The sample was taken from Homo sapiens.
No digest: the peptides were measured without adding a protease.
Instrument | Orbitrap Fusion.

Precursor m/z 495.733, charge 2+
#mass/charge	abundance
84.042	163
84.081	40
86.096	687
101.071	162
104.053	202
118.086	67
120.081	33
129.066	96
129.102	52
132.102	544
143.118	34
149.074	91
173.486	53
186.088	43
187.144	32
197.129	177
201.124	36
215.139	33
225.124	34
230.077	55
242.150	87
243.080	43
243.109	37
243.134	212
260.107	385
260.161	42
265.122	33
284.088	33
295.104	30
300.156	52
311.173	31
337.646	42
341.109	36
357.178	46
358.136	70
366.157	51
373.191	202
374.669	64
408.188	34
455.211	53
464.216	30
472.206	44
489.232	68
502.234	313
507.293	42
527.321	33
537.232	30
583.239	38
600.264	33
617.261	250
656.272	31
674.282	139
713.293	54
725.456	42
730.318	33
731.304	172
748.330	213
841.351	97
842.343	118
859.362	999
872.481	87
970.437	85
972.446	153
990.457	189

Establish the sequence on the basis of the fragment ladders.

The precursor ion (m/z 495.733, charge 2+) has a neutral mass of 989.451 Da.

y fragments, read from the C-terminus, starting with one water and one proton (19.018):
y1 132.102: +113.084 = L/I
y2 260.161: +128.059 = Q
y(n) 489.232: +229.071 = a gap that fits D + N (order open)
Remainder from the last y ion to MH+: 501.23 = an unresolved gap

b ladder as read from the N-terminus, with a proton (1.007) as the base:
b2 260.107: +259.100 = a gap that fits C + R, or M + Q (order open)
b3 373.191: +113.084 = L/I
b4 502.234: +129.043 = E
b5 617.261: +115.027 = D
b6 674.282: +57.021 = G
b7 731.304: +57.022 = G
b8 859.362: +128.058 = Q
Between the last b ion and the whole peptide (MH+ - H2O): 113.09 = L/I

From these steps alone: <259.100>LEDGGQL. Read L as L or I.

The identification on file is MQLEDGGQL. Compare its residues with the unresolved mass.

Gap 259.100 -> MQ (259.099)
The whole peptide comes to 989.449 Da, against 989.451 measured.

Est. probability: 99%
Annotation:
* 86.096 = Imm-L/I
* 101.071 = Imm-Q
* 104.053 = Imm-M
* 132.102 = y1
* 186.088 = int. GQ
* 230.077 = int. DGG
* 242.150 = y2-H2O
* 243.080 = b2-NH3
* 243.109 = int. GGQ
* 243.134 = y2-NH3
* 260.107 = b2
* 260.161 = y2
* 300.156 = y3-NH3
* 357.178 = y4-NH3
* 358.136 = int. DGGQ
* 373.191 = b3
* 472.206 = y5-NH3
* 489.232 = y5
* 502.234 = b4
* 600.264 = y6-H2O
* 617.261 = b5
* 656.272 = b6-H2O
* 674.282 = b6
* 713.293 = b7-H2O
* 731.304 = b7
* 841.351 = b8-H2O
* 842.343 = b8-NH3
* 859.362 = b8
* 990.457 = prec